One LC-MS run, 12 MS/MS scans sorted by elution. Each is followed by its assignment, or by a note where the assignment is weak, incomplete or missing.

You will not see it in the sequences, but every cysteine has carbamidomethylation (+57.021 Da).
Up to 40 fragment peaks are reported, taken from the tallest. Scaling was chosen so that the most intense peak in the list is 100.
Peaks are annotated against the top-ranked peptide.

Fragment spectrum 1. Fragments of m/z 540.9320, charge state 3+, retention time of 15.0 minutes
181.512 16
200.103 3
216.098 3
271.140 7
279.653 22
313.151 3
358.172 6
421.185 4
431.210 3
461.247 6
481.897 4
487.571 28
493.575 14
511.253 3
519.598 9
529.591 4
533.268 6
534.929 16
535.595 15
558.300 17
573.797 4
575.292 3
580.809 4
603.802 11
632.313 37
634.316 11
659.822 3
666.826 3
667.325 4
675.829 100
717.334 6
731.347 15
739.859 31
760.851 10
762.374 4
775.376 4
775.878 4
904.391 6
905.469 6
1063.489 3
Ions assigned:
mz,ion
461.247,y5+
558.300,y6+
279.653,y6++
575.292,y12++
603.802,y13++
632.313,y14++
675.829,y15++
739.859,y16++
493.575,y16+++
775.376,y17++
271.140,b3+
358.172,b4+
1063.489,b12+
666.826,y15-H2O++
731.347,y16-NH3++
534.929,p-H2O+++
200.103,AQ internal
216.098,QS internal
313.151,GGTP internal
667.325,y15-H2O++ isotope
775.878,y17++ isotope
Best hit: AAQSGGYRGGGTPGAASR
Est. probability: 90%
Not ruled out: none

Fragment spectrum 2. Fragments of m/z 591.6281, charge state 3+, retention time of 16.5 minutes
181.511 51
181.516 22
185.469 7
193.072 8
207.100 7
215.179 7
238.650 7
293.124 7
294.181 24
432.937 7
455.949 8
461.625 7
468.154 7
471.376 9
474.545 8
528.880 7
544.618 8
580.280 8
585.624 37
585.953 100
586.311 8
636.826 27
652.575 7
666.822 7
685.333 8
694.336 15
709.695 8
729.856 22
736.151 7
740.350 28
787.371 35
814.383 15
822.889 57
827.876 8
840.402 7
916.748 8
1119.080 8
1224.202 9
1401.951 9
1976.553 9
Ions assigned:
mz,ion
294.181,y2+
636.826,y11++
694.336,y12++
729.856,y13++
787.371,y14++
822.889,y15++
740.350,b14++
685.333,y12-H2O++
814.383,y15-NH3++
666.822,b13-H2O++
585.624,p-H2O+++
585.953,p-NH3+++
Best hit: KADADGSGQLNRHEFK
Est. probability: 90%
Not ruled out: none

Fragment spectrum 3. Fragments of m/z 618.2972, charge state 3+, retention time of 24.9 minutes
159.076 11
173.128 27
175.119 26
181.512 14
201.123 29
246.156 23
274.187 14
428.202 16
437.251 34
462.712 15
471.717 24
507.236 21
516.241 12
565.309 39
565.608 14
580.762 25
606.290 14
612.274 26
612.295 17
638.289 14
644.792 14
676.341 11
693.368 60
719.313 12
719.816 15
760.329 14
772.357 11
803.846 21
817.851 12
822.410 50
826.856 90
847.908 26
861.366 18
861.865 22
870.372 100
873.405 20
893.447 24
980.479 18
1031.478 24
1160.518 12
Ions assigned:
mz,ion
175.119,y1+
274.187,y2+
437.251,y3+
565.309,y4+
693.368,y5+
822.410,y6+
893.447,y7+
980.479,y8+
847.908,y15++
565.608,y15+++
159.076,b2+
772.357,b8+
873.405,b9+
1031.478,b11+
516.241,b11++
1160.518,b12+
580.762,b12++
644.792,b13++
676.341,y5-NH3+
428.202,b9-H2O++
471.717,b10-H2O++
507.236,b11-H2O++
612.295,p-H2O+++
Best hit: TGPSRDTGTSAEQQYVR
Est. probability: 99%
Not ruled out: none

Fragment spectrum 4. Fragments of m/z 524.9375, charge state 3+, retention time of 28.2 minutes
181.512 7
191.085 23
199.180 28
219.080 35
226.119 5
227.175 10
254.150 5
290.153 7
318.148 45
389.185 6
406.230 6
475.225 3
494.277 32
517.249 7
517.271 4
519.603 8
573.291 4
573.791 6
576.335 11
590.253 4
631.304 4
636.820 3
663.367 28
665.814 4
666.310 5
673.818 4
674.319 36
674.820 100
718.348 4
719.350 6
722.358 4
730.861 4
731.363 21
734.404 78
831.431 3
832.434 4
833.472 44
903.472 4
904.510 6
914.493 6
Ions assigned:
mz,ion
475.225,y4+
590.253,y5+
718.348,y6+
831.431,y7+
673.818,y12++
227.175,b2+
199.180,a2+
Best hit: LLSDNQALKDENGR
Est. probability: 90%
Not ruled out: none

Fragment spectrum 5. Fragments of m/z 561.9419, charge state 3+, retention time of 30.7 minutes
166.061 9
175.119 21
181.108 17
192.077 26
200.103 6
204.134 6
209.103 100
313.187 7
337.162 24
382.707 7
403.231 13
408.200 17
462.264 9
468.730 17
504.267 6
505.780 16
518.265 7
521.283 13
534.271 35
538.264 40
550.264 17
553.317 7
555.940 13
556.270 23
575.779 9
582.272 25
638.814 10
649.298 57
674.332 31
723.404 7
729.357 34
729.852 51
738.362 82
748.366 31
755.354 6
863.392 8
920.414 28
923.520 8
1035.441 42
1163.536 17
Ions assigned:
mz,ion
175.119,y1+
403.231,y3+
534.271,y4+
649.298,y5+
748.366,y6+
863.392,y7+
920.414,y8+
1035.441,y9+
1163.536,y10+
582.272,y10++
638.814,y11++
674.332,y12++
738.362,y13++
538.264,y14+++
209.103,b2+
337.162,b3+
408.200,b4+
521.283,b5+
382.707,b7++
468.730,b9++
518.265,b10++
575.779,b11++
755.354,b14++
729.357,y13-H2O++
729.852,y13-NH3++
181.108,a2+
555.940,p-H2O+++
556.270,p-NH3+++
200.103,QA internal
313.187,QAI internal
Best hit: AHQAIKDGDVDMLDR
Est. probability: 99%
Not ruled out: none

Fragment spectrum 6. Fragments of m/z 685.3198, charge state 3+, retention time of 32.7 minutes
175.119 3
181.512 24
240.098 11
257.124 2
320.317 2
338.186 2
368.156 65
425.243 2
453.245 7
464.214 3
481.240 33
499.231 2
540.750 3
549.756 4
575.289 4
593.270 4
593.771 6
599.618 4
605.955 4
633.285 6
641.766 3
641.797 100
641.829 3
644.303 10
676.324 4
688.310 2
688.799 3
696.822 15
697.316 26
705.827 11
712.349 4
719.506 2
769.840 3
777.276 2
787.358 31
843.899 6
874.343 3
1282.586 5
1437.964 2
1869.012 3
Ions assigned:
mz,ion
175.119,y1+
575.289,y5+
712.349,y6+
499.231,y9++
549.756,y10++
593.270,y11++
1282.586,y12+
641.797,y12++
705.827,y13++
787.358,y14++
843.899,y15++
240.098,b2+
368.156,b3+
481.240,b4+
644.303,b5+
540.750,y10-H2O++
633.285,y12-NH3++
696.822,y13-H2O++
697.316,y13-NH3++
464.214,b4-NH3+
453.245,a4+
257.124,QQ internal
593.771,y11++ isotope
Best hit: [-17.0265]-QQQLYQPSTGNNHANTNR
Est. probability: 99%
Not ruled out: none

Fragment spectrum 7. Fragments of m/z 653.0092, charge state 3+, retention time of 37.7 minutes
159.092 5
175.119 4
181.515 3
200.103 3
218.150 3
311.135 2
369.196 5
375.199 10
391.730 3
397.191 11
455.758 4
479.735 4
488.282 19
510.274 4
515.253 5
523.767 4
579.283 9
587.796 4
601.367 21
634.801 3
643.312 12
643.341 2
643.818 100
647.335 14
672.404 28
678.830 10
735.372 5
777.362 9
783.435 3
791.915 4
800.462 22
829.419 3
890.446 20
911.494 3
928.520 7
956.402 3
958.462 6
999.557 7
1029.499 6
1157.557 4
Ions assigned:
mz,ion
175.119,y1+
375.199,y3+
488.282,y4+
601.367,y5+
672.404,y6+
800.462,y7+
928.520,y8+
999.557,y9+
643.341,b5+
829.419,b6+
958.462,b7+
479.735,b7++
1029.499,b8+
515.253,b8++
1157.557,b9+
579.283,b9++
643.312,b10++
678.830,b11++
735.372,b12++
791.915,b13++
783.435,y7-NH3+
391.730,y7-H2O++
911.494,y8-NH3+
455.758,y8-H2O++
634.801,b10-NH3++
647.335,p-NH3+++
200.103,AQ internal
159.092,immonium W
Best hit: KKEEQWEAQQALLAER
Est. probability: 99%
Not ruled out: none

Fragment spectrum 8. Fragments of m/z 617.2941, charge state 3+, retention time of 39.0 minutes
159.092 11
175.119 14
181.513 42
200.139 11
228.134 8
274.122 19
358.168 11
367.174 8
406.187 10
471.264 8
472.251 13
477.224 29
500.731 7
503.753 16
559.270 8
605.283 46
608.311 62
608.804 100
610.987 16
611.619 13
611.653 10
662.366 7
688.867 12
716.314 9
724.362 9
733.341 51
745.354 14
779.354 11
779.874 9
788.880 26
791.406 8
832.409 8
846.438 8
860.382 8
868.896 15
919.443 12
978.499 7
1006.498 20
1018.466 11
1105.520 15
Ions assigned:
mz,ion
175.119,y1+
406.187,y3+
477.224,y4+
605.283,y5+
733.341,y6+
367.174,y6++
832.409,y7+
919.443,y8+
1105.520,y9+
724.362,y12++
788.880,y13++
868.896,y14++
274.122,b2+
745.354,b6+
1018.466,b8+
559.270,b9++
716.314,y6-NH3+
779.874,y13-H2O++
860.382,y14-NH3++
500.731,b8-H2O++
611.619,p-NH3+++
200.139,VQ-CO internal
228.134,VQ internal
159.092,immonium W
Best hit: LCEDKVWSVQQACAR
Est. probability: 99%
Not ruled out: none

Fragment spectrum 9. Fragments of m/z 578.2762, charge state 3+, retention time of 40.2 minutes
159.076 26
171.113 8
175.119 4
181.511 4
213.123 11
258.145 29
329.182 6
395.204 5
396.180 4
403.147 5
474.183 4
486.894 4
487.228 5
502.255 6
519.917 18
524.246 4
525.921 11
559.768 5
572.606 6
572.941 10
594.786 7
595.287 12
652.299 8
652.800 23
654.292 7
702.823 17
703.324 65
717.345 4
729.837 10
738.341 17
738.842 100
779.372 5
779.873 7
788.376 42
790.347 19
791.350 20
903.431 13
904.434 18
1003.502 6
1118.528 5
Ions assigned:
mz,ion
175.119,y1+
395.204,y3+
524.246,y4+
790.347,y6+
903.431,y7+
594.786,y10++
652.299,y11++
702.823,y12++
738.341,y13++
159.076,b2+
258.145,b3+
329.182,b4+
403.147,TDAD internal
Best hit: SAVATDADVLHEEGYR
Est. probability: 99%
Not ruled out: none

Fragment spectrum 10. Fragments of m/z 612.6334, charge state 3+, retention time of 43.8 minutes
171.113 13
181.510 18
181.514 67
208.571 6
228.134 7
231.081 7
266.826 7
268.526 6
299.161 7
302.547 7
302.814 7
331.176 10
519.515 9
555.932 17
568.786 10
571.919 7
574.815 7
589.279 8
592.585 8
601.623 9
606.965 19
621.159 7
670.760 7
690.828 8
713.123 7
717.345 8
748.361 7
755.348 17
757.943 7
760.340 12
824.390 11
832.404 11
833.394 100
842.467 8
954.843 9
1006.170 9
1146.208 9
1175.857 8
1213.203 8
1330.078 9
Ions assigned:
mz,ion
690.828,y11++
755.348,y12++
833.394,y14++
555.932,y14+++
171.113,b2+
228.134,b3+
824.390,y14-H2O++
Best hit: GIGVENM[+15.9949]HHLNDGLWK
Est. probability: 80%
Not ruled out: GIGVENMHHLNDGLW[+15.9949]K (prob. 5%)
Too few site-determining ions to place the modification firmly.

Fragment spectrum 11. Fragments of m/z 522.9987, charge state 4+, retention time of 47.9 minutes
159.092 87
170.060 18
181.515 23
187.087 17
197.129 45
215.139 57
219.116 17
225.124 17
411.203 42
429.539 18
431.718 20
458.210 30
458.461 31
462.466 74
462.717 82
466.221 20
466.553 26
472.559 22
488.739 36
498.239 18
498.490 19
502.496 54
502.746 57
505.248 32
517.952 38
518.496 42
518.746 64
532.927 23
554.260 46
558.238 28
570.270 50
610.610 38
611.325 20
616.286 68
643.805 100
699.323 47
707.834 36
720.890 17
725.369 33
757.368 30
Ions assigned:
mz,ion
611.325,y5+
725.369,y6+
431.718,y7++
488.739,y8++
570.270,y9++
643.805,y10++
429.539,y10+++
707.834,y11++
757.368,y12++
505.248,y12+++
554.260,y13+++
616.286,y14+++
462.466,y14++++
699.323,y11-NH3++
225.124,b2-H2O+
411.203,b3-H2O+
558.238,b4-H2O+
215.139,a2+
518.496,p-H2O++++
518.746,p-NH3++++
159.092,immonium W
462.717,y14++++ isotope
Best hit: ELWM[+15.9949]VQFYNHNGEHLR
Est. probability: 99%
Not ruled out: none

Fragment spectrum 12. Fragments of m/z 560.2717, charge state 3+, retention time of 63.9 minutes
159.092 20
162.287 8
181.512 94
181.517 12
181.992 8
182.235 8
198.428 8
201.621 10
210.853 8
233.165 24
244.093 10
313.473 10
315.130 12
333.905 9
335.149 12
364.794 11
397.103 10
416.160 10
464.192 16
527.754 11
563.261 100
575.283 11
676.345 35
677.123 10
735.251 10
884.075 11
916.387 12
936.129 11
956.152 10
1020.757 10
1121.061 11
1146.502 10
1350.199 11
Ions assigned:
mz,ion
335.149,y2+
464.192,y3+
563.261,y4+
676.345,y5+
575.283,b5+
233.165,a2+
315.130,NEA internal
159.092,immonium W
Best hit: FINEAWNQIVECR
Est. probability: 90%
Not ruled out: none

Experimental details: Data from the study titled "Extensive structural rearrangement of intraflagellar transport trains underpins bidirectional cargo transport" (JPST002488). organism=Chlamydomonas reinhardtii. Sample details: strain: CC-4422 (dhc1b-3, mt+); genotype: dhc1b-3 temperature-sensitive dynein-2 heavy chain mutant; material: cilia; treatment: 34 °C for 10 hours, in situ DSSO cross-linking; medium: Tris-acetate-phosphate (TAP); extract: DSSO cross-linked peptides, size exclusion chromatography fraction; fraction: SEC B12. The digesting enzyme was trypsin. The spectra were recorded on Orbitrap Eclipse.